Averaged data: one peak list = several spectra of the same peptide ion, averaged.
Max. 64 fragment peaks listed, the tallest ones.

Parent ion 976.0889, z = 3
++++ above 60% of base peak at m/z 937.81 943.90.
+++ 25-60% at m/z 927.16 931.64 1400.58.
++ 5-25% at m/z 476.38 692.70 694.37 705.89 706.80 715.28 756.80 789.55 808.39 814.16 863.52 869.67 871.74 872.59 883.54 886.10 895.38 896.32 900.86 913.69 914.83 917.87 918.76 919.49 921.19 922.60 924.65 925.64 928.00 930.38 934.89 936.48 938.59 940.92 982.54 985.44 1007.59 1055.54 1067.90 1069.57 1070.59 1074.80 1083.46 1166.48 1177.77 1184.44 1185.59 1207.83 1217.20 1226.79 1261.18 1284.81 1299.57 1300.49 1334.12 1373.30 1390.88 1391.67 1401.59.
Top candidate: KMFSS[Phospho]QFFTQTLTDDSSSNSMSELK (prob. 0.55) or KMFS[Phospho]SQFFTQTLTDDSSSNSMSELK (prob. 0.40)
The peaks do not settle the modification site.
Fragment annotation under the best match:
  694.37 y6
  808.39 y7
  895.38 y8
  982.54 y9
  1299.57 y12
  1400.58 y13
  922.60 y17²⁺
  936.48 b7
  1083.46 b8
  985.44 b8-H3PO4
  1007.59 b17-H2O²⁺
  1055.54 a8
  1069.57 y10 or y19²⁺
  1166.48 b9-H2O or y11-H2O
  1184.44 b9 or y11
  1217.20 y21²⁺ or b21-H2O²⁺
  1334.12 y23²⁺ or b23²⁺
  1390.88 b24²⁺ or y24-H2O²⁺
  943.90 precursor-H3PO4³⁺
  1300.49 y12 M+1
  1401.59 y13 M+1

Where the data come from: Sample species: Plasmodium falciparum. MS/MS fragmentation: CID. Fragments were measured at unit resolution, so match them within 0.5 m/z.